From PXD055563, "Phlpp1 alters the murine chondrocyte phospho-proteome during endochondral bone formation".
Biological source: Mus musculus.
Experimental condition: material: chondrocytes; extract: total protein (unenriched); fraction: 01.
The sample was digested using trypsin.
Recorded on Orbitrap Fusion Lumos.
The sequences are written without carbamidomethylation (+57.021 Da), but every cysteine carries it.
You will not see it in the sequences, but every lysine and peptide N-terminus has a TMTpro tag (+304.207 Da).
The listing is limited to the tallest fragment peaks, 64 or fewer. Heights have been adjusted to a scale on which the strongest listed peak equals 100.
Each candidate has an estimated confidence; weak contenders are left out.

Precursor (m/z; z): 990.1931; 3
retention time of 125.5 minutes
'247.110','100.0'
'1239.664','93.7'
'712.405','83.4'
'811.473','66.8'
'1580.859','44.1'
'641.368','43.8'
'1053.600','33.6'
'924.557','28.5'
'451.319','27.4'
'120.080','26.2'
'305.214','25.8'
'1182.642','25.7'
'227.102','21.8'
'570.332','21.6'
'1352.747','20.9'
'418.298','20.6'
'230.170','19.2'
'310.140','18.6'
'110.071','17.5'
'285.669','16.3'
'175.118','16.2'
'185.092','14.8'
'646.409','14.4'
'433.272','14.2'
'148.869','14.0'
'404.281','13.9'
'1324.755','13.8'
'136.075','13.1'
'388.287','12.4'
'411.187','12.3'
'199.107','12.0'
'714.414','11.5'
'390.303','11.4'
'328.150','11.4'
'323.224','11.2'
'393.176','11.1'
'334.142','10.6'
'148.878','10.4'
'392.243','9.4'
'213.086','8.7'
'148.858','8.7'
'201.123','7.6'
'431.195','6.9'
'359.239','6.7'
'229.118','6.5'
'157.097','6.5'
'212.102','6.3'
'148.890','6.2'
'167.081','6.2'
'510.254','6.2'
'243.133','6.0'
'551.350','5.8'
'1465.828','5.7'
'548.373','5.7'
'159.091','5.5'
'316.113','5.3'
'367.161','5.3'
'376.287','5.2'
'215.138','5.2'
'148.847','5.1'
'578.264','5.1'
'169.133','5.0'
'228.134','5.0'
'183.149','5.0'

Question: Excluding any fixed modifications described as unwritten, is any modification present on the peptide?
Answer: No.

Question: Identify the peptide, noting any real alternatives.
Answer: {"QHAAVLEEGILDPETTVVAIFPSPM": "high, 99%"}

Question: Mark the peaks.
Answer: 247.110 -> y2 | 1239.664 -> b9 | 712.405 -> b4 | 811.473 -> b5 | 1580.859 -> b12 | 641.368 -> b3 | 1053.600 -> b7 | 924.557 -> b6 | 120.080 -> Imm-F | 305.214 -> cleaved tag | 1182.642 -> b8 | 227.102 -> PE internal | 570.332 -> b2 | 1352.747 -> b10 | 310.140 -> PET-H2O internal | 110.071 -> Imm-H | 285.669 -> b2²⁺ | 185.092 -> PS internal | 433.272 -> b1 | 1324.755 -> a10 | 199.107 -> PE-CO internal | 328.150 -> PET internal | 334.142 -> y3 | 213.086 -> DP internal | 201.123 -> TV internal | 431.195 -> y4 | 229.118 -> LD internal | 157.097 -> PS-CO internal | 167.081 -> PS-H2O internal | 243.133 -> LE internal | 1465.828 -> b11 | 316.113 -> EEG internal | 215.138 -> LE-CO internal | 578.264 -> y5

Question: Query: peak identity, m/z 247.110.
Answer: For m/z 247.110, the assignment is y2: the last 2 residues (PM), charge 1+.

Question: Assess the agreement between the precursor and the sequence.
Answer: Against the calculated m/z of 990.1935, the error is -0.4 ppm.